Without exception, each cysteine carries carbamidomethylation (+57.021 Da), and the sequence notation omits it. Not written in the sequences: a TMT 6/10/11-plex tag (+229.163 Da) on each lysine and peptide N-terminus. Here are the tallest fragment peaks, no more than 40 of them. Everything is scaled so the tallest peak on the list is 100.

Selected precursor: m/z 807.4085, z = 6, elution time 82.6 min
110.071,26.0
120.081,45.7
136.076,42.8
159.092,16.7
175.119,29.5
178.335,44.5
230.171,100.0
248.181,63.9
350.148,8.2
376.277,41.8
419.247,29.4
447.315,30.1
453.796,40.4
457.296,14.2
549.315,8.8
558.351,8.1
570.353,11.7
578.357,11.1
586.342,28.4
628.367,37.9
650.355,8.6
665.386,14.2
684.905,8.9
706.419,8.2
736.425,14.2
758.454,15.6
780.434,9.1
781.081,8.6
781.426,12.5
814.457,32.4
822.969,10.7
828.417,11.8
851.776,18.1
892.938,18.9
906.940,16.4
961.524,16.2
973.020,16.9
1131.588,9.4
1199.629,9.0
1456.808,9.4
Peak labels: y1 (175.119), y17³⁺ (781.081), y19³⁺ (851.776), b2 (457.296), b3 (586.342), b5 (814.457), b6 (961.524), a3 (558.351), imm H (110.071), imm F (120.081), imm Y (136.076), intact tag (230.171)
Proposed peptide: LNEIDFYEAFM(+15.99)EEPVTIPDKPNSEEEIVNFVEEHRR [toss-up]
Observed mass: 4838.407 Da

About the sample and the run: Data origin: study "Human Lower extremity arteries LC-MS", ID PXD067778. Sample origin: Homo sapiens. Recorded for this sample: material: lower extremity artery. The digestion used trypsin. Peptides were fragmented with HCD and the spectra were recorded on TripleTOF 5600.